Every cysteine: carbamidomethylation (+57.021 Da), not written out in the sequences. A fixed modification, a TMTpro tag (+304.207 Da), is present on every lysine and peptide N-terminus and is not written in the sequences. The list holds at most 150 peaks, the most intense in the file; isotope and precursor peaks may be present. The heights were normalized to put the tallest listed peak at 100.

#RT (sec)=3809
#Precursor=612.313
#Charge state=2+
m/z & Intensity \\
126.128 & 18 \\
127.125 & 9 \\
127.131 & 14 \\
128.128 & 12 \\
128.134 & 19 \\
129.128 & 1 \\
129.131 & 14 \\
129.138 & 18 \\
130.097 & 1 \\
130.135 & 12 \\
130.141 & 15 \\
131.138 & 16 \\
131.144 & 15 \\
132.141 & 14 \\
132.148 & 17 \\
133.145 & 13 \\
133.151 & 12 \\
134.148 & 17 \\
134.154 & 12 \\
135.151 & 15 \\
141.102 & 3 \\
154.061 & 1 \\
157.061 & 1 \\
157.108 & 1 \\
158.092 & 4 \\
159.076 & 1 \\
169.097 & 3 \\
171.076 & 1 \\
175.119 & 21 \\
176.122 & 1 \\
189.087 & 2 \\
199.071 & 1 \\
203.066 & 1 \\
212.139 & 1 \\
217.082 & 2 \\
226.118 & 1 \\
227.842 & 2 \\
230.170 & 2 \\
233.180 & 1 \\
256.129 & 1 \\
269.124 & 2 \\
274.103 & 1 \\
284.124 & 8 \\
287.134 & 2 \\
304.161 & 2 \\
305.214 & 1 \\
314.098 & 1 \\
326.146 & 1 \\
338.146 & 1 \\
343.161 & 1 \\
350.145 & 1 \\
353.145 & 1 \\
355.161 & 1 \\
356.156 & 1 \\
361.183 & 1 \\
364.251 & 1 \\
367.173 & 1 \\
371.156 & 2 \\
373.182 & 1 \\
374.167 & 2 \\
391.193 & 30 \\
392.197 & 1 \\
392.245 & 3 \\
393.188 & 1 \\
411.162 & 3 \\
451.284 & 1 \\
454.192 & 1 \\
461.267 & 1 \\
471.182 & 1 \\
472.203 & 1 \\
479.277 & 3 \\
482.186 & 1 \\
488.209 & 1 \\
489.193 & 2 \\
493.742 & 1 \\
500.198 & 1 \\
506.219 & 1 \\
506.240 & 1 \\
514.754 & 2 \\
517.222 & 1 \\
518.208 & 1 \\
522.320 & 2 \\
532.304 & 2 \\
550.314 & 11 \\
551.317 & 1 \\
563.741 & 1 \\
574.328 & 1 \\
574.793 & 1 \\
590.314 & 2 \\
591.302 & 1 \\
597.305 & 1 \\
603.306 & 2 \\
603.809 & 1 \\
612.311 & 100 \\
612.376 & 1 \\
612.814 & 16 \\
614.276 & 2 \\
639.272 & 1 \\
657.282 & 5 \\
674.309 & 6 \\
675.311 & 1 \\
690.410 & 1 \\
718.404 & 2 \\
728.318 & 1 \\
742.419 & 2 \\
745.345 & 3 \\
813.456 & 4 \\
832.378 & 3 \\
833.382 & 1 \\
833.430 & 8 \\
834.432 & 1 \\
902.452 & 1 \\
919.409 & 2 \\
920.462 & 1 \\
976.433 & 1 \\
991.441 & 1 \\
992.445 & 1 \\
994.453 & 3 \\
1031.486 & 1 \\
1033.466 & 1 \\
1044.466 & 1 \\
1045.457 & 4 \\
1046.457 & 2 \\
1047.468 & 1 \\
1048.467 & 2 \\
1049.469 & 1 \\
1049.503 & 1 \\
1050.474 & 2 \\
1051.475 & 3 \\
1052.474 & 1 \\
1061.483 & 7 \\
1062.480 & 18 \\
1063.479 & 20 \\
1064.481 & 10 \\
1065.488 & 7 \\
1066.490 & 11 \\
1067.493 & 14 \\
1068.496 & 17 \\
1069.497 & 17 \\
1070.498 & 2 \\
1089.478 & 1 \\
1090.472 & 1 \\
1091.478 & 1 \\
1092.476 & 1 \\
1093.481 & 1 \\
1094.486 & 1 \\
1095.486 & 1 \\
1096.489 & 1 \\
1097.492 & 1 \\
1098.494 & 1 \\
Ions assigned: reporter ion at 126.128; reporter ion at 127.125; reporter ion at 127.131; reporter ion at 128.128; reporter ion at 128.134; reporter ion at 129.128; reporter ion at 129.131; reporter ion at 129.138; reporter ion at 130.135; reporter ion at 130.141; reporter ion at 131.138; reporter ion at 131.144; reporter ion at 132.141; reporter ion at 132.148; reporter ion at 133.145; reporter ion at 133.151; reporter ion at 134.148; reporter ion at 134.154; reporter ion at 135.151; int(AP-CO) at 141.102; y1-H2O at 157.108; y1-NH3 at 158.092; int(SA) at 159.076; int(AP) at 169.097; y1 at 175.119; y1+i at 176.122; int(SE-CO) at 189.087; int(SE-H2O) at 199.071; int(DS) at 203.066; int(SE) at 217.082; int(SAP) at 256.129; int(ADS) at 274.103; int(PAD) at 284.124; y2-NH3 at 287.134; y2 at 304.161; intact tag at 305.214; int(APAD) at 355.161; a1 at 364.251; int(PADS) at 371.156; y3-H2O at 373.182; y3-NH3 at 374.167; y3 at 391.193; y3+i at 392.197; b1 at 392.245; a2 at 451.284; b2-H2O at 461.267; b2 at 479.277; y4-H2O at 488.209; y4-NH3 at 489.193; int(PADSE) at 500.198; y4 at 506.219; a3 at 522.320; b3-H2O at 532.304; b3 at 550.314; b3+i at 551.317; precursor-H2O²⁺ at 603.306; precursor-H2O²⁺+i at 603.809; precursor²⁺ at 612.311; precursor²⁺+i at 612.814; y6-NH3 at 657.282; y6 at 674.309; y6+i at 675.311; a5 at 690.410; b5 at 718.404; y7-NH3 at 728.318; y7 at 745.345; y8 at 832.378; y8+i at 833.382; b6 at 833.430; b6+i at 834.432; b7-H2O at 902.452; b7 at 920.462; b8-H2O at 1031.486; b8 at 1049.503
Sequences that fit: {"SSAPADSER": "very high, 99%"}
Theoretical neutral mass: 1222.6114 Da; Matched intensity: 73%; Bonds covered: 7 of 8; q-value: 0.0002; Species: Homo sapiens; Neutral mass: 1222.611 Da

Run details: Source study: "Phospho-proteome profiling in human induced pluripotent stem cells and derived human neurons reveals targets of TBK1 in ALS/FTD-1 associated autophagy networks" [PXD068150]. This sample is of Homo sapiens origin. Conditions of this sample: method: TMTpro 18-plex, Orbitrap HCD MS2. Proteolytic enzyme: trypsin. Dissociation method: HCD.